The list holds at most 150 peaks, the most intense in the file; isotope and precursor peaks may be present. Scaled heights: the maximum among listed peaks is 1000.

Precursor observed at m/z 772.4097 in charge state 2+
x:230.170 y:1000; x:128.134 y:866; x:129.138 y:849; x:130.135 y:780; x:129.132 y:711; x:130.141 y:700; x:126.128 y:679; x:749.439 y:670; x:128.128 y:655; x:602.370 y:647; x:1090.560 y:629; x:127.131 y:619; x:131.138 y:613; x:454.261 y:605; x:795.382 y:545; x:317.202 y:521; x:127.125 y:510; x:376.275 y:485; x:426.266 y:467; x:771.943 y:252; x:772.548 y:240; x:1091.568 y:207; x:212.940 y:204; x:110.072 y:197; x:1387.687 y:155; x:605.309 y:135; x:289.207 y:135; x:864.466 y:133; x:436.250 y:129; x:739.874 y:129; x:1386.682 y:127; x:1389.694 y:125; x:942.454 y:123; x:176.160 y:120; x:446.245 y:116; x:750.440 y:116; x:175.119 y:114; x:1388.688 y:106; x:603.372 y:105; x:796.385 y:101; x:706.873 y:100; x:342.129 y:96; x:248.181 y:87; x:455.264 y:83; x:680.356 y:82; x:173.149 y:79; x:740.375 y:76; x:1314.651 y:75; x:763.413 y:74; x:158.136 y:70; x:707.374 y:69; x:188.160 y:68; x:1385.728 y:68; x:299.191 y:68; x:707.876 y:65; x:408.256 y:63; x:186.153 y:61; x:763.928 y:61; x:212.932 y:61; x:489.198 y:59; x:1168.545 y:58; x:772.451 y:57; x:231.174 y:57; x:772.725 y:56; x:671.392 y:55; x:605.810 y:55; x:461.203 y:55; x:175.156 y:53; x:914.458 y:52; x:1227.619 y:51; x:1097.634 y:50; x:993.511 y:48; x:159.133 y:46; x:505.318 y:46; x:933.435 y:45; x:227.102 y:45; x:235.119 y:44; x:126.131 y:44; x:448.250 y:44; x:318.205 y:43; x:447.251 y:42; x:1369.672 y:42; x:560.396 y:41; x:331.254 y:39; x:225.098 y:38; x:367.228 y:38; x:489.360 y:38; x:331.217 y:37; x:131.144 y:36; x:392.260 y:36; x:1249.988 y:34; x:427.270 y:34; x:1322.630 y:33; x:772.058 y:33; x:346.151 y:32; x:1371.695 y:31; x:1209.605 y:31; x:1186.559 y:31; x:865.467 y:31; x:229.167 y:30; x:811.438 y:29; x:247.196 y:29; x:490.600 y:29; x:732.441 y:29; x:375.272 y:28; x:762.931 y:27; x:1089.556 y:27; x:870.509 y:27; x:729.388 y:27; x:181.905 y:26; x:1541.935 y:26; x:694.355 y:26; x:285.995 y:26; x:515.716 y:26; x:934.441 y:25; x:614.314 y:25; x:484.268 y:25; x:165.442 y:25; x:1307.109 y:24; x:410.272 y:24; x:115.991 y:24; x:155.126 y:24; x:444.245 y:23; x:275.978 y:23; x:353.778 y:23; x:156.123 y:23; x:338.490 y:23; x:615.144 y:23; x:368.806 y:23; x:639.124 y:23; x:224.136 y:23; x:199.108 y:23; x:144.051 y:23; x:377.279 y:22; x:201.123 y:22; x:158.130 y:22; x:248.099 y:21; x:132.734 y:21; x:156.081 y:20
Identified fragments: {"376.275": "y1", "505.318": "y2", "602.370": "y3", "749.439": "y4", "864.466": "y5", "993.511": "y6", "1090.560": "y7", "1227.619": "y8", "614.314": "y8++", "317.202": "b1", "454.261": "b2", "680.356": "b4", "795.382": "b5", "942.454": "b6", "1168.545": "b8", "1209.605": "y8-H2O", "605.309": "y8-H2O++", "436.250": "b2-H2O", "289.207": "a1", "426.266": "a2", "914.458": "a6", "763.413": "parent-H2O++", "199.108": "int PE-CO", "227.102": "int PE", "235.119": "int HP", "342.129": "int PED", "489.198": "int PEDF", "110.072": "imm(H)", "230.170": "tag ion", "126.128": "reporter ion", "126.131": "reporter ion", "127.125": "reporter ion", "127.131": "reporter ion", "128.128": "reporter ion", "128.134": "reporter ion", "129.132": "reporter ion", "129.138": "reporter ion", "130.135": "reporter ion", "130.141": "reporter ion", "131.138": "reporter ion", "131.144": "reporter ion", "231.174": "tag ion 13C", "318.205": "b1 13C", "377.279": "y1 13C", "427.270": "a2 13C", "455.264": "b2 13C", "603.372": "y3 13C", "605.810": "y8-H2O++ 13C", "750.440": "y4 13C", "796.385": "b5 13C", "865.467": "y5 13C", "1091.568": "y7 13C"}
Possible identities:
* [+229.1629]-SHPEDFPEK[+229.1629]: 0.99
Modifications: a TMT 6/10/11-plex tag on the N-terminus and a TMT 6/10/11-plex tag on K9; Elemental formula: C64[13C]8H108N14[15N]2O21; Intensity explained: 76%; Backbone bonds with an ion: 8 of 8; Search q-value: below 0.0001; Protein: NADH dehydrogenase [ubiquinone] 1 subunit C2 (NDUFC2, A0A3Q2L2I0)

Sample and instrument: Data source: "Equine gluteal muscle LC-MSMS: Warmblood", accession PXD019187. Sampled organism(s): Equus caballus. Experimental condition: strain: Warmblood; material: gluteus medius muscle; mixed groups: myofibrillar myopathy and control horses in one TMT10 set; extract: RIPA buffer protein extract, tryptic peptides. Digestion: trypsin. Acquisition instrument: Q Exactive HF.